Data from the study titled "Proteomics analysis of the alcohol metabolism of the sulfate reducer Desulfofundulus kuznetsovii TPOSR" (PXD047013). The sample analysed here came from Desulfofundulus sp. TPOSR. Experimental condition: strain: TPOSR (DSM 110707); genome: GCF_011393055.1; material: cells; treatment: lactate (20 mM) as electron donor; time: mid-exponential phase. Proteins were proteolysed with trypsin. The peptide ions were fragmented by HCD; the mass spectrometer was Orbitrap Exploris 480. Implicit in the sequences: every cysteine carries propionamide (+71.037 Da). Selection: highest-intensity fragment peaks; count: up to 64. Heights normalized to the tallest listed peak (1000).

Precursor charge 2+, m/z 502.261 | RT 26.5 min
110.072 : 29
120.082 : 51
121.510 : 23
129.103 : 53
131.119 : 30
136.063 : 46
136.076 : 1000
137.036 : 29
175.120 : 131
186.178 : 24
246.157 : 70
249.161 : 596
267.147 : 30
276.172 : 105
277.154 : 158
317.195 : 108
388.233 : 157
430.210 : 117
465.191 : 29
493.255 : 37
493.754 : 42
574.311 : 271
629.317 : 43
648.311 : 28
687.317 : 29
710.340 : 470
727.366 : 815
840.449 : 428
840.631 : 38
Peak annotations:
175.120,y1
246.157,y2
317.195,y3
388.233,y4
574.311,y5
727.366,y6
840.449,y7
277.154,b2
430.210,b3
687.317,b5
710.340,y6-NH3
249.161,a2
493.255,precursor-H2O^2
493.754,precursor-NH3^2
267.147,internal LH(ox)
110.072,immonium H
136.076,immonium Y
Suggested sequence: YLH(ox)WAAAR (good)
Molecular formula: C47H66N14O11
Monoisotopic mass: 1002.5035 Da
Matched intensity: 90%
Source protein: Formate dehydrogenase subunit beta (SAMN02745219_00997, A0A1M6DTW8)
Protein positions: 288-295
Residues the ladder does not order: none